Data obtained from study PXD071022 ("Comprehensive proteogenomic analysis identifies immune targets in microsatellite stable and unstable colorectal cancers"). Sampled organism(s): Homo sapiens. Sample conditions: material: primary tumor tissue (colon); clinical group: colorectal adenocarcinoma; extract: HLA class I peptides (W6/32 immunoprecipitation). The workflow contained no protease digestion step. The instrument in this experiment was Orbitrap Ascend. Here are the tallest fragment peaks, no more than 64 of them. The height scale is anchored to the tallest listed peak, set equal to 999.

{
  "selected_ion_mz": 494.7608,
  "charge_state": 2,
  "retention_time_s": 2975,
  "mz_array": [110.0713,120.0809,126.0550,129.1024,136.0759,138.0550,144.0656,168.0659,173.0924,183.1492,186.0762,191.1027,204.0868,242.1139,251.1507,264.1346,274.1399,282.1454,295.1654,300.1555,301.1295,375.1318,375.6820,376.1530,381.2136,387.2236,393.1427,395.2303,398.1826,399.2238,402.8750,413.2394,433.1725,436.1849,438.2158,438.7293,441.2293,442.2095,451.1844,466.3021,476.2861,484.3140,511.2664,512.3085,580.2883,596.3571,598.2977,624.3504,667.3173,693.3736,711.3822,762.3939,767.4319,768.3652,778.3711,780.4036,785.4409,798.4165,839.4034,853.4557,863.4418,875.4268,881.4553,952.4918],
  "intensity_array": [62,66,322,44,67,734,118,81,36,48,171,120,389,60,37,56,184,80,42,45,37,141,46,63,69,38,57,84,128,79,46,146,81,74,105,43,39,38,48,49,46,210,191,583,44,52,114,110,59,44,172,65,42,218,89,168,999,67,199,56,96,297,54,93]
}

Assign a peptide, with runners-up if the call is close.
* LPYHISSTA (prob. 0.99)

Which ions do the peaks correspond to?
- immonium H, 110.0713
- immonium Y, 136.0759
- y2-18, 173.0924
- a2, 183.1492
- y2, 191.1027
- int(PYH), 398.1826
- y8^2, 438.2158
- b8-18^2, 441.2293
- b4, 511.2664
- a5, 596.3571
- int(PYHIS), 598.2977
- b5, 624.3504
- b6-18, 693.3736
- b6, 711.3822
- y7, 778.3711
- b7-18, 780.4036
- b7, 798.4165
- y8, 875.4268
- b8-18, 881.4553

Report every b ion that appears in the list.
b4, b5, b6 and b7.

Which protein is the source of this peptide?
A-kinase anchor protein 11 (AKAP11, Q9UKA4), residues 790 to 798.

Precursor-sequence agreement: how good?
Theoretical m/z = 494.7585, thus error = +4.5 ppm.

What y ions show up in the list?
y2, y7 and y8.